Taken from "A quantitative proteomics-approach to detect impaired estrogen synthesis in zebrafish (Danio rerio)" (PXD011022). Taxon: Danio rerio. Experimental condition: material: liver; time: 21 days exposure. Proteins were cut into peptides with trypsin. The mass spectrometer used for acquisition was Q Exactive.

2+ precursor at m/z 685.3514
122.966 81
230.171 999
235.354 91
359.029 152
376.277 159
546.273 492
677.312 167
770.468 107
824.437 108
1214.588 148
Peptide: (+229.16)-NSDMMWK(+229.16)
Confidence: 98%
Alternative assignments: none close
Modifications: a TMT 6/10/11-plex tag on the N-terminus and a TMT 6/10/11-plex tag on K7
Molecular formula: C54[13C]8H98N12[15N]2O16S2
Monoisotopic mass: 1368.6936 Da
Intensity explained: 77%
Cleavages seen: 3 of 6
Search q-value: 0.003
Protein: Dihydropteridine reductase (qdpra, A7YT77)
Position in protein: 97-103
Taxon: Danio rerio
Stretches of unproven order: N1-D3, M5-W6
Fragment ions: 230.17: intact tag, 546.27: b3, 677.31: b4, 376.28: y1, 824.44: y4